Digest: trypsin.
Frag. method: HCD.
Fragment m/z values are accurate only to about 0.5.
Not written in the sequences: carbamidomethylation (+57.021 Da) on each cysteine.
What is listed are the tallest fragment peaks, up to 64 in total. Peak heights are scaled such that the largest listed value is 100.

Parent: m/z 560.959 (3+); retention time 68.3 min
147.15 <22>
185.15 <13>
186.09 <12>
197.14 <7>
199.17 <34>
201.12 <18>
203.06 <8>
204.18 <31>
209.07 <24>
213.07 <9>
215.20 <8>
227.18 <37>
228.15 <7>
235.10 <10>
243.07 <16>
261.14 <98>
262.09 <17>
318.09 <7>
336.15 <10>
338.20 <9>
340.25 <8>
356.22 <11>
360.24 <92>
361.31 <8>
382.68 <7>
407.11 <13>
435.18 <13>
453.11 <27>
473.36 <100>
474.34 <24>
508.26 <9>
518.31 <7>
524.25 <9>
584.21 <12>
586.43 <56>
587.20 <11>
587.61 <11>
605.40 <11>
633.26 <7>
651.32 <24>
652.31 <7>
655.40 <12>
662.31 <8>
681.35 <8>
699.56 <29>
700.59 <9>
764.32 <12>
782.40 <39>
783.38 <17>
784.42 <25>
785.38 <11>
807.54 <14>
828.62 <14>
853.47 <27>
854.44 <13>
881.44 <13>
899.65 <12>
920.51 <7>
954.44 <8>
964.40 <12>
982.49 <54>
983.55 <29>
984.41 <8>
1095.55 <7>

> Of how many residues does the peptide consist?
Peptide length = 16 residues.

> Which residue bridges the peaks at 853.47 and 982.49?
Spacing 129.02 -> glutamate (E), residue mass 129.04.

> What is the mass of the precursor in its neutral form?
Take the m/z, subtract 1.00728, multiply what remains by 3, and you get 1679.855 Da.

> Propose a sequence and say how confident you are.
1. TPHAEDMAELIIVGGK (secure)

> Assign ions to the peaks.
147.15 (y1), 199.17 (b2), 204.18 (y2), 261.14 (y3), 318.09 (b3-H2O), 336.15 (b3), 360.24 (y4), 361.31 (y4 isotope), 407.11 (b4), 473.36 (y5), 474.34 (y5 isotope), 508.26 (a5), 518.31 (b5-H2O), 586.43 (y6), 633.26 (b6-H2O), 651.32 (b6), 652.31 (b6 isotope), 699.56 (y7), 700.59 (y7 isotope), 764.32 (b7-H2O), 782.40 (b7), 783.38 (b7 isotope), 828.62 (y8), 853.47 (b8), 854.44 (b8 isotope), 899.65 (y9), 964.40 (b9-H2O), 982.49 (b9), 983.55 (b9 isotope), 1095.55 (b10)

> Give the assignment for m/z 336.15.
The ion b3 gives the peak at m/z 336.15; it corresponds to the first 3 residues (TPH), charge 1+.

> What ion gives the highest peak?
The ion observed at m/z 473.36 is y5. It represents the last 5 residues (IVGGK), charge 1+.

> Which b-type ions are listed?
b2, b3, b4, b6, b7, b8, b9 and b10.

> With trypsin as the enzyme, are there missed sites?
None present.